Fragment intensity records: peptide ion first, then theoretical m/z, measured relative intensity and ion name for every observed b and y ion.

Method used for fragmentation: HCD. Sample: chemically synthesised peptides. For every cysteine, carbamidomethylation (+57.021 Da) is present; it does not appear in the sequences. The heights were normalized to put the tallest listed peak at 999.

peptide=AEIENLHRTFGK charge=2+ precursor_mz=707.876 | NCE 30
1268.638|30 (b(11))
1214.664|170 (y(10))
1211.617|110 (b(10))
1101.580|509 (y(9))
1064.548|90 (b(9))
972.537|490 (y(8))
963.501|180 (b(8))
858.494|260 (y(7))
807.400|160 (b(7))
745.410|829 (y(6))
672.357|200 (y(11)^2)
670.341|160 (b(6))
634.823|220 (b(11)^2)
608.352|749 (y(5))
607.836|999 (y(10)^2)
606.312|110 (b(10)^2)
557.257|150 (b(5))
551.294|260 (y(9)^2)
532.778|140 (b(9)^2)
486.772|200 (y(8)^2)
482.254|80 (b(8)^2)
452.250|160 (y(4))
443.214|110 (b(4))
351.203|160 (y(3))
314.171|250 (b(3))
204.134|210 (y(2))
201.087|519 (b(2))
147.113|100 (y(1))

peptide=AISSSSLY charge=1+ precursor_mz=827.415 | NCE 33
646.341|78 (b(7))
533.257|355 (b(6))
469.229|155 (y(4))
446.225|122 (b(5))
382.197|122 (y(3))
359.193|377 (b(4))
295.165|389 (y(2))
272.160|699 (b(3))
185.128|999 (b(2))
182.081|200 (y(1))

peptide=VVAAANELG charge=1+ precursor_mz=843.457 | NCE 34
655.341|260 (b(7))
526.298|110 (b(6))
503.246|10 (y(5))
432.209|20 (y(4))
412.255|210 (b(5))
341.218|579 (b(4))
318.166|20 (y(3))
270.181|999 (b(3))
199.144|599 (b(2))
189.123|50 (y(2))

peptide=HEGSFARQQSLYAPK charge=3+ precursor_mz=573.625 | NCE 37
1241.602|60 (b(11))
1128.518|30 (b(10))
913.427|10 (b(8))
791.405|110 (y(14)^2)
738.355|70 (b(13)^2)
726.883|110 (y(13)^2)
702.836|250 (b(12)^2)
678.382|10 (y(6))
629.268|10 (b(6))
621.305|430 (b(11)^2)
564.763|539 (b(10)^2)
558.231|30 (b(5))
521.247|150 (b(9)^2)
478.266|30 (y(4))
457.217|10 (b(8)^2)
411.162|30 (b(4))
324.130|10 (b(3))
315.203|140 (y(3))
267.109|420 (b(2))
244.166|999 (y(2))
147.113|270 (y(1))

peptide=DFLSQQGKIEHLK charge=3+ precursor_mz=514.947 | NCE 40
1167.648|60 (y(10))
1080.616|40 (y(9))
952.557|280 (y(8))
824.499|779 (y(7))
767.477|140 (y(6))
640.870|350 (y(11)^2)
639.382|430 (y(5))
584.328|999 (y(10)^2)
540.812|120 (y(9)^2)
526.298|410 (y(4))
476.782|110 (y(8)^2)
412.753|30 (y(7)^2)
397.256|589 (y(3))
384.242|30 (y(6)^2)
376.187|60 (b(3))
263.103|949 (b(2))
260.197|689 (y(2))
147.113|749 (y(1))

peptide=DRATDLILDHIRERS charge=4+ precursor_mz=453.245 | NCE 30
785.415|40 (b(7))
683.875|10 (y(11)^2)
672.331|390 (b(6))
626.362|50 (y(10)^2)
569.820|370 (y(9)^2)
559.247|519 (b(5))
513.278|999 (y(8)^2)
456.736|200 (y(7)^2)
444.220|50 (b(4))
399.222|340 (y(6)^2)
380.216|10 (y(9)^3)
343.172|10 (b(3))
342.521|30 (y(8)^3)
272.135|10 (b(2))
262.151|20 (y(2))